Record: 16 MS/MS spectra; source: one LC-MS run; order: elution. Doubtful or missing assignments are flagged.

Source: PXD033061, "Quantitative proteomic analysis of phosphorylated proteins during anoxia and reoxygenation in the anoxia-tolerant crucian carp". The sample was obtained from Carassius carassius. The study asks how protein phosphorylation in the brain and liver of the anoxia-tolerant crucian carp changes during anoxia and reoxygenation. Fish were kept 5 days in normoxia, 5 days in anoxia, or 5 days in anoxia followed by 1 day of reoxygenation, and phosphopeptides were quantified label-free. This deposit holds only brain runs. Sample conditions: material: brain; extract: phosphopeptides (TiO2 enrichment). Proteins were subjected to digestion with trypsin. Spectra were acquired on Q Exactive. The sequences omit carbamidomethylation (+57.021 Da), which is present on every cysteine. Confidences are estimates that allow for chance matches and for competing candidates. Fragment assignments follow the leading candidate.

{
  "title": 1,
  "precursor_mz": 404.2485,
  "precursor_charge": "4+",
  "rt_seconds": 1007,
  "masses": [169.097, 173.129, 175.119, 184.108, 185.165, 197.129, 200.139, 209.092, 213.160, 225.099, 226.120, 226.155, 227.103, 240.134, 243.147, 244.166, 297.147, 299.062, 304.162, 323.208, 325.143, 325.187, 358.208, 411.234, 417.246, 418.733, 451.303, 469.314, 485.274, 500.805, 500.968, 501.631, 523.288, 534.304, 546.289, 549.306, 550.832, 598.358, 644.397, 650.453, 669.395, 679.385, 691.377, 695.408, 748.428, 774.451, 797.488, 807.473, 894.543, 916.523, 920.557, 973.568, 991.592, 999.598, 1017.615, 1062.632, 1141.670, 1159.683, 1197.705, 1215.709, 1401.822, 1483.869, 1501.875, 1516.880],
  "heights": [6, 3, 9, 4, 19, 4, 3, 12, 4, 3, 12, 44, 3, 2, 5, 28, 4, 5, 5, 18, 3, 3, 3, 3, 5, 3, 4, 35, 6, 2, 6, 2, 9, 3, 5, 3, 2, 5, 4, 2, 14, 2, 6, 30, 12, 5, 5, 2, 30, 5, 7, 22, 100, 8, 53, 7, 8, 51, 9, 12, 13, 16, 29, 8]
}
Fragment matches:
ion	m/z
internal PA	169.10
a2	185.17
internal KA	200.14
internal EP-H2O	209.09
b2	213.16
y2-H2O	226.16
internal EP	227.10
internal NK	243.15
y2	244.17
internal PPK	323.21
internal NKPA	411.23
y4-H2O	451.30
y4	469.31
y14³⁺	500.97
internal PPKAE	523.29
y5	598.36
y12²⁺	644.40
y6	669.40
y7	797.49
y8	894.54
y9	991.59
b10-NH3	999.60
y10	1062.63
y11-H2O	1141.67
y11	1159.68
y13	1401.82
y14-NH3	1483.87
Plausible peptides:
#1 LVNKPAPPKAEPKPK (confidence 99%)
Monoisotopic mass: 1612.9665 Da

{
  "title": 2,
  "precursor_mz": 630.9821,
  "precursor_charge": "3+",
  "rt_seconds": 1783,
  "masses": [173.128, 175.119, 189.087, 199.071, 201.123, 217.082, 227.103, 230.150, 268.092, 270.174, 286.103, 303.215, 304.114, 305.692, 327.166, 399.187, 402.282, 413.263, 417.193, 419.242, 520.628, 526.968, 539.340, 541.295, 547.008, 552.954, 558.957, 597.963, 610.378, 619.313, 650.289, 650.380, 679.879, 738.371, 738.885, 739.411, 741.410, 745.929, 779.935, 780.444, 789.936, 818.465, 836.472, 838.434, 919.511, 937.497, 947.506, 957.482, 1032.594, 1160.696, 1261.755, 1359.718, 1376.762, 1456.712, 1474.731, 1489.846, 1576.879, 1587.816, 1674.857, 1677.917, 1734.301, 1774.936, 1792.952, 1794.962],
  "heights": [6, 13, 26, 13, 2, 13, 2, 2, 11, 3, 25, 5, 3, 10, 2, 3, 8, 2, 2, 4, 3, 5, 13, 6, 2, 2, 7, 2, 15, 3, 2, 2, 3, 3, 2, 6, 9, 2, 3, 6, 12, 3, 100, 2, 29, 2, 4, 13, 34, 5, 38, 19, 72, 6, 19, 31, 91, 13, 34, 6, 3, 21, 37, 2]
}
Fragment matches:
ion	m/z
internal SL-CO	173.13
y1	175.12
a2	189.09
b2-H2O	199.07
internal SL	201.12
b2	217.08
internal PE	227.10
internal TK	230.15
y4²⁺	270.17
b3-H2O	286.10
y2	303.22
b3	304.11
y5²⁺	305.69
b4-H2O	399.19
y3	402.28
b4	417.19
y4	539.34
y14³⁺	558.96
y5	610.38
y6	739.41
y7-H2O	818.47
y7	836.47
y8-H3PO4	919.51
b9-H3PO4	957.48
y9-H3PO4	1032.59
y10-H3PO4	1160.70
y11	1359.72
y12-H3PO4	1376.76
y12-H2O	1456.71
y12	1474.73
y13-H3PO4	1489.85
y14-H3PO4	1576.88
y13	1587.82
y14	1674.86
y15-H3PO4	1677.92
Plausible peptides:
#1 DTSLDTKLT(ph)PEAHVKR (confidence 99%)
Monoisotopic mass: 1889.9248 Da

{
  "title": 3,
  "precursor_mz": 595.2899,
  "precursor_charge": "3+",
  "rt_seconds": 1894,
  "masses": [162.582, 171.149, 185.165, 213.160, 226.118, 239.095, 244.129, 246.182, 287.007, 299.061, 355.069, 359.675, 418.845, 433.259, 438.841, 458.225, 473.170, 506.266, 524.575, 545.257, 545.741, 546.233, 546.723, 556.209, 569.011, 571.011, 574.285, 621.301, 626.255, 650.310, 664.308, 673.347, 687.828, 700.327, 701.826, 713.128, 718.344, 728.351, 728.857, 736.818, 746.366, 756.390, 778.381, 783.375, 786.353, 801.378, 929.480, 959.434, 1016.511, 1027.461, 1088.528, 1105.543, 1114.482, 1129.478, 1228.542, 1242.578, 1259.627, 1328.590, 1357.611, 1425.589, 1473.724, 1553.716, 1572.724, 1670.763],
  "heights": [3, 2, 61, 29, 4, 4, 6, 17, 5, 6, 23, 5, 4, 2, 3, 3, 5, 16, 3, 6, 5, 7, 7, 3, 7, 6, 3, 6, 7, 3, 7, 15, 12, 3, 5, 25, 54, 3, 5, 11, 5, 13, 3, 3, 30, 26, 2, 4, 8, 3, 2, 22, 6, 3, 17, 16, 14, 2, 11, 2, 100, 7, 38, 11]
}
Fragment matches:
ion	m/z
a2	185.17
b2	213.16
internal DK	244.13
y2	246.18
y6²⁺	359.68
internal VDDK	458.23
internal PDME	473.17
y4	506.27
y13³⁺	524.58
y5	621.30
y12-H3PO4²⁺	687.83
y6-H2O	700.33
y6	718.34
y12²⁺	736.82
y13²⁺	786.35
y7-H3PO4	801.38
y8-H3PO4	929.48
y9-H3PO4	1016.51
y8	1027.46
y9	1114.48
y10	1242.58
y11-H3PO4	1259.63
y11	1357.61
y13-H3PO4	1473.72
y14	1670.76
Plausible peptides:
#1 IVVDDKSKT(ph)PDMEVK (confidence 98%)
Monoisotopic mass: 1782.8475 Da
Protein match: Neural cell adhesion molecule 1-like isoform X1 (LOC113064306, A0A6P6M3R2)

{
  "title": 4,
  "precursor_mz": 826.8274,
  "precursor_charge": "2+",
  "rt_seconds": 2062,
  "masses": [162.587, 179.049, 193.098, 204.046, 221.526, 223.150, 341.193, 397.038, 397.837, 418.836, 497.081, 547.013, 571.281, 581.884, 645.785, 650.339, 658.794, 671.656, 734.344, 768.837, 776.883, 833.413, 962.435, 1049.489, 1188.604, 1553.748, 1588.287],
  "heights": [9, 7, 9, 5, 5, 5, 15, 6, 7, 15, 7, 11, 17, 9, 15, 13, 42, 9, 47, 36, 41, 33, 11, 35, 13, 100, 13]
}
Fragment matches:
ion	m/z
a2	193.10
y3	341.19
y5	571.28
y6	734.34
y7	833.41
y9	1049.49
Plausible peptides:
#1 GYTS(ph)DSEVYTEHGK (confidence 50%)
#2 GY(ph)TSDSEVYTEHGK (confidence 20%)
#3 GYT(ph)SDSEVYTEHGK (confidence 20%)

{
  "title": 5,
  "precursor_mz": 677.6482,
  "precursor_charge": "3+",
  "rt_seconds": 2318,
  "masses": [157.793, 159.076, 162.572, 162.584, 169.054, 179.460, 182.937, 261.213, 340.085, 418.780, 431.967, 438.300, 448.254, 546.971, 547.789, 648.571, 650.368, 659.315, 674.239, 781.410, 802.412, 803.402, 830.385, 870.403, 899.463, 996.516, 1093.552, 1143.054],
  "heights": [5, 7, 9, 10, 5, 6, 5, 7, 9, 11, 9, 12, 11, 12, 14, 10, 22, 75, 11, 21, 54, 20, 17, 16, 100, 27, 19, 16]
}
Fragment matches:
ion	m/z
b2	159.08
y4	448.25
y14²⁺	781.41
y7	802.41
y8	899.46
y9	996.52
Plausible peptides:
#1 SAGSS(ph)PSRQPPPPEQPFGK (confidence 65%)
#2 SAGS(ph)SPSRQPPPPEQPFGK (confidence 20%)
#3 anything else (confidence 15%)

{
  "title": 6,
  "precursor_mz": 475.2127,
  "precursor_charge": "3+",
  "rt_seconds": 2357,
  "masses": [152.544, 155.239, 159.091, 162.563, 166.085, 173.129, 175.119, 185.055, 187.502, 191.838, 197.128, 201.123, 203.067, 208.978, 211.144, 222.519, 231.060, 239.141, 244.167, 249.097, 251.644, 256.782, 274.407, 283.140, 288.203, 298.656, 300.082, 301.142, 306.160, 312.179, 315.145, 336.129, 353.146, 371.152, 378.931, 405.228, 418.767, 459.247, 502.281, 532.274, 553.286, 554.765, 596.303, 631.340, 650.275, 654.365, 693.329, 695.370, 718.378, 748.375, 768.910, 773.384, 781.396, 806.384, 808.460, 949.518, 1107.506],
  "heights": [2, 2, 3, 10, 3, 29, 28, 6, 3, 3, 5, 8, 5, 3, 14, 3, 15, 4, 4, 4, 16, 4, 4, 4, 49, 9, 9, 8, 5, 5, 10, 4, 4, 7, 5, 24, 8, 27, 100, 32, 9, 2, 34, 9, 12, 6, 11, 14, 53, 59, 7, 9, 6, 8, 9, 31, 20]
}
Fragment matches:
ion	m/z
a2	173.13
y1	175.12
b2	201.12
y4²⁺	251.64
y2	306.16
y3	405.23
y4	502.28
b7-H3PO4	693.33
y7-H3PO4	773.38
Plausible peptides:
#1 SIQHSAS(ph)MPVMR (confidence 65%)
#2 SIQHS(ph)ASMPVMR (confidence 35%)
Protein match: Tumor protein D52-like (LOC113120185, A0A6P6RKG2)

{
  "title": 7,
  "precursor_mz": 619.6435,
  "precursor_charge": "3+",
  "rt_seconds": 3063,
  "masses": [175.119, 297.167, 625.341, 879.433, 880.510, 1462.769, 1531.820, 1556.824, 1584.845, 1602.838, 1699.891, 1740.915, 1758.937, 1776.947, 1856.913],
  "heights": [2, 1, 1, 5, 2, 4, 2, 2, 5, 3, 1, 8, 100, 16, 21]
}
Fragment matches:
ion	m/z
y1	175.12
b3-H3PO4	297.17
b6-H3PO4	625.34
y7	879.43
b8-H3PO4	880.51
y12	1462.77
y13-H3PO4	1531.82
b14-H3PO4	1584.85
y14-H3PO4	1602.84
parent	1856.91
Plausible peptides:
#1 RAS(ph)SQIVRPAPYFER (confidence 75%)
#2 RASS(ph)QIVRPAPYFER (confidence 15%)

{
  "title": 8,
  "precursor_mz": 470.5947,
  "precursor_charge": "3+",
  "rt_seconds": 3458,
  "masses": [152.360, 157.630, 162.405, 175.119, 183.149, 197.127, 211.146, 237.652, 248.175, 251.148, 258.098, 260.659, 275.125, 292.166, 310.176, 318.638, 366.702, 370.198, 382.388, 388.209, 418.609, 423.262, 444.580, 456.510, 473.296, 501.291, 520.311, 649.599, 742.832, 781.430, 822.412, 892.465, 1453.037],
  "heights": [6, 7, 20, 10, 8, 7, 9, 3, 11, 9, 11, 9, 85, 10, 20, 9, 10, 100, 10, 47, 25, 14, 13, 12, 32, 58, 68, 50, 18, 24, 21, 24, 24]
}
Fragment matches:
ion	m/z
internal PL-CO	183.15
internal PL	211.15
b4²⁺	251.15
y4²⁺	260.66
b2	275.13
y2-H2O	292.17
y2	310.18
b3-H2O	370.20
b3	388.21
y3	423.26
a4	473.30
b4	501.29
y4	520.31
y6	781.43
y7-NH3	892.47
Plausible peptides:
#1 HHLIQFNPLYK (confidence 99%)
Monoisotopic mass: 1408.7616 Da

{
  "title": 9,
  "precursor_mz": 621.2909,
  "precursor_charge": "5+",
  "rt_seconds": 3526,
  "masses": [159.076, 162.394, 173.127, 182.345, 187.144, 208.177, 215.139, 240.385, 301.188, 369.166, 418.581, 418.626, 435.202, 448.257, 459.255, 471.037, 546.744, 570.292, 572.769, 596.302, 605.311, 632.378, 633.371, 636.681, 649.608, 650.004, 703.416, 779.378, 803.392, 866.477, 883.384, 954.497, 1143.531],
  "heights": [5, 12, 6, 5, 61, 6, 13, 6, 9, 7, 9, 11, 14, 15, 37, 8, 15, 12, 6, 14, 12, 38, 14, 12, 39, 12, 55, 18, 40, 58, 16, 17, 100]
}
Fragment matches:
ion	m/z
a2	187.14
b2	215.14
y3	301.19
y4	448.26
y6	632.38
y7	703.42
y8	866.48
Plausible peptides:
#1 TLSPGSHAEHEGKPYCNNPCYAALFGPK (confidence 60%)
#2 anything else (confidence 40%)

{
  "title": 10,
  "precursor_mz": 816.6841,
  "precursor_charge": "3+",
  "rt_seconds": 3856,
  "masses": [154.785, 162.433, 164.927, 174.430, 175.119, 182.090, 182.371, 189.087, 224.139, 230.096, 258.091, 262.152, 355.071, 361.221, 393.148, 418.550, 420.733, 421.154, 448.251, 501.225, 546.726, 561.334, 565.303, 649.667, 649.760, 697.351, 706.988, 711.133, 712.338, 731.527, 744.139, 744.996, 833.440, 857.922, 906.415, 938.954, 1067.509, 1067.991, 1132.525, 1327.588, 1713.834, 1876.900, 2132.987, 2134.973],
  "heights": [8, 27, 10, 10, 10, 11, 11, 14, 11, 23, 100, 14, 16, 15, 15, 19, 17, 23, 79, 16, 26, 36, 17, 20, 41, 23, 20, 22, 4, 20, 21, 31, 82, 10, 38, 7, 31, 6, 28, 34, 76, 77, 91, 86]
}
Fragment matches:
ion	m/z
y1	175.12
a2	189.09
y2	262.15
y3	361.22
internal PCY	421.15
y4	448.25
y5	561.33
internal PDKQLD	697.35
y8	833.44
y16²⁺	906.42
y17-H3PO4²⁺	938.95
y19-H3PO4²⁺	1067.51
y11-H3PO4	1132.53
y16-H3PO4	1713.83
y17-H3PO4	1876.90
Plausible peptides:
#1 SEPCYPDKQLDS(ph)DGSQISVSR (confidence 98%)
Monoisotopic mass: 2447.0312 Da

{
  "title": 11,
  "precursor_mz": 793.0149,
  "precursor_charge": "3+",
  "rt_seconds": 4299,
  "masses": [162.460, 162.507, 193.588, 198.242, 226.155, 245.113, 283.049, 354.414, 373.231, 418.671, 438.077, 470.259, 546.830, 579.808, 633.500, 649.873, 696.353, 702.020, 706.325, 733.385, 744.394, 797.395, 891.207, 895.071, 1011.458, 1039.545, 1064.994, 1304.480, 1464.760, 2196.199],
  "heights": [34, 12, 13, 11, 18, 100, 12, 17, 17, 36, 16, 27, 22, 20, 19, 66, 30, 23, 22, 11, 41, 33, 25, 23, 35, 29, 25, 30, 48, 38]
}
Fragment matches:
ion	m/z
y2	245.11
y4	470.26
y6	696.35
y7	797.40
y18-H3PO4²⁺	1011.46
y9	1039.55
y13	1464.76
Plausible peptides:
#1 SGIES(ph)DEDPEAKIETPEPKPE (confidence 80%)
#2 S(ph)GIESDEDPEAKIETPEPKPE (confidence 5%)
Protein match: Myosin-9 (LOC113067894, A0A6P6MIF4)

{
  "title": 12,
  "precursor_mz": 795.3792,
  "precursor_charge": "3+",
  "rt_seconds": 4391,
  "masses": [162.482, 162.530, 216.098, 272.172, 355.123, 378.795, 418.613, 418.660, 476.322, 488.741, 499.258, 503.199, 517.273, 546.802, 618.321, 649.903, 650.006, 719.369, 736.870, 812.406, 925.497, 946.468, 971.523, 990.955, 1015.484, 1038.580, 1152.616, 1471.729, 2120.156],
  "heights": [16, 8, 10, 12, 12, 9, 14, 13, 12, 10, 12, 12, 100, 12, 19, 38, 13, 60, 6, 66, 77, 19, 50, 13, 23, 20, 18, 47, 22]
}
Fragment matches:
ion	m/z
internal NT	216.10
y5-H2O	499.26
y5	517.27
y6	618.32
y7	719.37
b8	812.41
b9	925.50
y10-H3PO4	946.47
b10	1038.58
b11	1152.62
Plausible peptides:
#1 VAAHTANFLLNTSS(ph)GTTTPASSR (confidence 60%)
#2 VAAHTANFLLNTSSGT(ph)TTPASSR (confidence 15%)
#3 VAAHTANFLLNTS(ph)SGTTTPASSR (confidence 10%)
#4 anything else (confidence 15%)
Protein match: ATP-citrate synthase (aclya, A0A6P6JZA2)

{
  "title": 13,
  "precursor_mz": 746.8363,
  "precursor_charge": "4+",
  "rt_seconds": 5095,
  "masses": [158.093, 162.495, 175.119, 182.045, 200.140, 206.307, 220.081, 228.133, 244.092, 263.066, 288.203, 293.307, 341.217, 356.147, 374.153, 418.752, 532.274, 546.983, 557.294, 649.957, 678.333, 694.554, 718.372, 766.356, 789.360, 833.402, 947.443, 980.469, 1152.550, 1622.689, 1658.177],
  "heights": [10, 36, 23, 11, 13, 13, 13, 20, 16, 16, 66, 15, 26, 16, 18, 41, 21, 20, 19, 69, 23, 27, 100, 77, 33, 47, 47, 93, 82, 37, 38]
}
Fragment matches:
ion	m/z
y1-NH3	158.09
y1	175.12
y2	288.20
y4	532.27
y6	718.37
b14²⁺	766.36
y7	833.40
y8	947.44
Plausible peptides:
#1 KHGAYGKNDCEASLIDM(ox)MNDSVEDLR (confidence 55%)
#2 KHGAYGKNDCEASLIDMM(ox)NDSVEDLR (confidence 35%)
Protein match: Glutathione S-transferase (GST Pi, Q1G1Y5)

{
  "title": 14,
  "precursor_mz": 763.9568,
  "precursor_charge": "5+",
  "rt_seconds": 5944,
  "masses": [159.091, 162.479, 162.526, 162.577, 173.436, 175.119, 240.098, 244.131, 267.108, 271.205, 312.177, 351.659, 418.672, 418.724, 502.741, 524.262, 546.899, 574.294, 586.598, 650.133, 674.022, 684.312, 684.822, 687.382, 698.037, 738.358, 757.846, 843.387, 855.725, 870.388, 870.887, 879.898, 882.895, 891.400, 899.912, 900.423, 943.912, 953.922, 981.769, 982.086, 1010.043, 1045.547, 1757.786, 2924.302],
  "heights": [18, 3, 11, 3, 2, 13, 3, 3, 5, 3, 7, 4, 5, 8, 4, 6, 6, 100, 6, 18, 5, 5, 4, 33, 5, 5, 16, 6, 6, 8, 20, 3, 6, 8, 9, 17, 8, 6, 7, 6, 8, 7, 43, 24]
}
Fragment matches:
ion	m/z
imm. W	159.09
y1	175.12
b2	267.11
y5	574.29
b16³⁺	586.60
b13-NH3²⁺	684.82
y6	687.38
b14²⁺	757.85
b16-H2O²⁺	870.39
b16-NH3²⁺	870.89
y15-NH3²⁺	891.40
y15²⁺	899.91
b17-H2O²⁺	943.91
b26³⁺	981.77
b16	1757.79
Plausible peptides:
#1 EHSGHLASIHSTQEQDFINGLCHENTWIGLNDR (confidence 90%)
Monoisotopic mass: 3814.7506 Da
Protein match: Neurocan core protein (LOC113039608, A0A6P6J198)

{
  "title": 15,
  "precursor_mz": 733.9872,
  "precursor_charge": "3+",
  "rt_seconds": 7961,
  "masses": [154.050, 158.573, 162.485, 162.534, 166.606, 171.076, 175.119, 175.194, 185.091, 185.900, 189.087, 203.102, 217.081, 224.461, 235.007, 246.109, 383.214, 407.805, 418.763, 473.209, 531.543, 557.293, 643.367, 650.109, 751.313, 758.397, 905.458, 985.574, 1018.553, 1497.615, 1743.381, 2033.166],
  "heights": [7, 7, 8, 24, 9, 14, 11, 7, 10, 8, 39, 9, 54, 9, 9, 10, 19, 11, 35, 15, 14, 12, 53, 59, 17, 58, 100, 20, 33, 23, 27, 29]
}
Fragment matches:
ion	m/z
y1	175.12
internal TT-H2O	185.09
a2	189.09
internal TT	203.10
b2	217.08
y3	383.21
y5	643.37
y6	758.40
y7	905.46
y8	1018.55
Plausible peptides:
#1 SETTEDCTEELFDFLHAR (confidence 90%)
Monoisotopic mass: 2198.9426 Da

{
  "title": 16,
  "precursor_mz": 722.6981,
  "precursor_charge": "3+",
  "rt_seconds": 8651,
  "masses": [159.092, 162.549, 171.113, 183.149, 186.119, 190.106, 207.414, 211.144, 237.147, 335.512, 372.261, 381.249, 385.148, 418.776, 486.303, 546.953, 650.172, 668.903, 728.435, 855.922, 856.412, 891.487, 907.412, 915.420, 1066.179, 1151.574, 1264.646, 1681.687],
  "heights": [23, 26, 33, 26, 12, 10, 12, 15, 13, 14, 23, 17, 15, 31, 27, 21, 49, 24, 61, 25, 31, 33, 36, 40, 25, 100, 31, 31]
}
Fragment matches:
ion	m/z
imm. W	159.09
b2	171.11
y3	372.26
y4	486.30
y6	728.44
y14²⁺	855.92
y7	891.49
y9	1151.57
y10	1264.65
Plausible peptides:
#1 GIVWSEETLMEYLENPKK (confidence 90%)
Monoisotopic mass: 2165.0715 Da
Protein match: Cytochrome c (LOC113050830, A0A6P6KDB8)